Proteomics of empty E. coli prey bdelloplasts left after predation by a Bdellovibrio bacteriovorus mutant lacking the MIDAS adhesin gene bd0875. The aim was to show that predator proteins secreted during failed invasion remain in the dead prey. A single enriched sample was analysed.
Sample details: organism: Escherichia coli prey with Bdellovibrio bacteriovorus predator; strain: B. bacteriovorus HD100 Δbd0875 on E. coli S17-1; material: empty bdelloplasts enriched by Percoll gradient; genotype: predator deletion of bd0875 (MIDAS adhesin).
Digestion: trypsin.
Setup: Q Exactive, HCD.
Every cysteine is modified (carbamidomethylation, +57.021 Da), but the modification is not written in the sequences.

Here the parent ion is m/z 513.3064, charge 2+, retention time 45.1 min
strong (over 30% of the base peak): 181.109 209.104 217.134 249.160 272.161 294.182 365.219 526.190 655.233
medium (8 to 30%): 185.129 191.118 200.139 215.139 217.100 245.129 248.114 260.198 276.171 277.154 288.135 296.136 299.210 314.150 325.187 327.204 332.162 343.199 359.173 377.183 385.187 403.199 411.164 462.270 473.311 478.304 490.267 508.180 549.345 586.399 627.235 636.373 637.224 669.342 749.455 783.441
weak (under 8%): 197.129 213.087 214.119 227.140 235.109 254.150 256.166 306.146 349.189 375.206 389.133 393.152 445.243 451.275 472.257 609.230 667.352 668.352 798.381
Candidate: LYYIGGVIK
Posterior probability: 0.80
Could also be: another sequence or form (0.20)
Neutral mass: 1024.598 Da
Peak identities:
mz,ion
260.198,y2
473.311,y5
586.399,y6
749.455,y7
277.154,b2
667.352,b6
249.160,a2